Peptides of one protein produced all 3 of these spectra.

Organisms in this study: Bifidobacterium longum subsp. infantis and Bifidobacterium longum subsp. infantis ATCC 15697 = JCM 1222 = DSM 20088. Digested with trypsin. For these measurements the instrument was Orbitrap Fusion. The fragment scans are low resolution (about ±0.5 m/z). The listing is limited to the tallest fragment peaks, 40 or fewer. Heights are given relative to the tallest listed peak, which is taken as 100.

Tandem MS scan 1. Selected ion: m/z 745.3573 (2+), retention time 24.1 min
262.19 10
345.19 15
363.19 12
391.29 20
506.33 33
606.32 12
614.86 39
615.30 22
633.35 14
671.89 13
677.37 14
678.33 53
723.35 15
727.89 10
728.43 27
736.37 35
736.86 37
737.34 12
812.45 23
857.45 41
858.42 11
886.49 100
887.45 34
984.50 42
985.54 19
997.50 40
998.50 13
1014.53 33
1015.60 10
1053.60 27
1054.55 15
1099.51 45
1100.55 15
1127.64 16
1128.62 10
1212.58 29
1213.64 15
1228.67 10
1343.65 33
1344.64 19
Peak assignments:
| m/z | ion |
|---|---|
| 262.19 | b2 |
| 345.19 | b3-H2O |
| 363.19 | b3 |
| 391.29 | y3 |
| 506.33 | y4 |
| 614.86 | y11^2 |
| 671.89 | y12^2 |
| 678.33 | y6 |
| 723.35 | b6-H2O |
| 736.37 | p-H2O^2 |
| 812.45 | b7 |
| 886.49 | y8 |
| 887.45 | y8 iso1 |
| 984.50 | b9 |
| 985.54 | b9 iso1 |
| 997.50 | y9-NH3 |
| 998.50 | y9-NH3 iso1 |
| 1014.53 | y9 |
| 1015.60 | y9 iso1 |
| 1099.51 | b10 |
| 1100.55 | b10 iso1 |
| 1127.64 | y10 |
| 1128.62 | y10 iso1 |
| 1212.58 | b11 |
| 1213.64 | b11 iso1 |
| 1228.67 | y11 |
| 1343.65 | b12 |
| 1344.64 | b12 iso1 |
Potential peptides: {"FNTLQHAGDDLMK": "confident"}

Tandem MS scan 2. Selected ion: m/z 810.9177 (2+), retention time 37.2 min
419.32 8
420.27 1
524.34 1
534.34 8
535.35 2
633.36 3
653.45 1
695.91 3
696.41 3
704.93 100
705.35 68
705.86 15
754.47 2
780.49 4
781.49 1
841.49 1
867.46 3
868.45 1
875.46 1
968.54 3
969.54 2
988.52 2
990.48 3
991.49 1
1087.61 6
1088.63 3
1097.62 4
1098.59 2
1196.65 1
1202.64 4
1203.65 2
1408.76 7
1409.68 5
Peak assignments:
| m/z | ion |
|---|---|
| 419.32 | y3 |
| 420.27 | y3 iso1 |
| 524.34 | b5 |
| 534.34 | y4 |
| 535.35 | y4 iso1 |
| 633.36 | y5 |
| 653.45 | b6 |
| 695.91 | y12-H2O^2 |
| 704.93 | y12^2 |
| 754.47 | b7 |
| 780.49 | y6 |
| 781.49 | y6 iso1 |
| 841.49 | b8 |
| 867.46 | y7 |
| 868.45 | y7 iso1 |
| 968.54 | y8 |
| 969.54 | y8 iso1 |
| 988.52 | b9 |
| 1087.61 | b10 |
| 1088.63 | b10 iso1 |
| 1097.62 | y9 |
| 1098.59 | y9 iso1 |
| 1202.64 | b11 |
| 1203.65 | b11 iso1 |
| 1408.76 | y12 |
| 1409.68 | y12 iso1 |
Potential peptides: {"LVPDVETSFVDPFR": "confident"}

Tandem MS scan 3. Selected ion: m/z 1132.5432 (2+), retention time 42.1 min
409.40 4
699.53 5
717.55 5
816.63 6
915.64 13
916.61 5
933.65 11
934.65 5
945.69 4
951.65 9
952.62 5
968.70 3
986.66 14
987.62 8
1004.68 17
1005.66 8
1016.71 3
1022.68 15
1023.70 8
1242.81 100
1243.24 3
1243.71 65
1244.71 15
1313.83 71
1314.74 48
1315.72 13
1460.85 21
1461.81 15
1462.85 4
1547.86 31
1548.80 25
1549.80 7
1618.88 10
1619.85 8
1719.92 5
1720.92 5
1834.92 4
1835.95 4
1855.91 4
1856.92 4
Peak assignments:
| m/z | ion |
|---|---|
| 409.40 | y3 |
| 699.53 | b8-H2O |
| 717.55 | b8 |
| 816.63 | y6 |
| 933.65 | b10-H2O |
| 934.65 | b10-H2O iso1 |
| 945.69 | y7 |
| 951.65 | b10 |
| 952.62 | b10 iso1 |
| 1004.68 | b11-H2O |
| 1005.66 | b11-H2O iso1 |
| 1016.71 | y8 |
| 1022.68 | b11 |
| 1023.70 | b11 iso1 |
| 1242.81 | y10 |
| 1313.83 | y11 |
| 1314.74 | y11 iso1 |
| 1460.85 | y12 |
| 1461.81 | y12 iso1 |
| 1547.86 | y13 |
| 1548.80 | y13 iso1 |
| 1618.88 | y14 |
| 1619.85 | y14 iso1 |
| 1719.92 | y15 |
| 1720.92 | y15 iso1 |
| 1834.92 | y16 |
| 1835.95 | y16 iso1 |
| 1855.91 | b18 |
| 1856.92 | b18 iso1 |
Potential peptides: {"STGIADTASFAPEAEFFIFDK": "confident"}

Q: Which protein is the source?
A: Glutamine synthetase (Blon_1893, B7GTQ8, Bifidobacterium longum).

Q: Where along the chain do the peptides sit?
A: LVPDVETSFVDPFR (72-85), STGIADTASFAPEAEFFIFDK (122-142), FNTLQHAGDDLMK (233-245).

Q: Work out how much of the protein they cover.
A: 10% coverage, from 48 of 478 residues.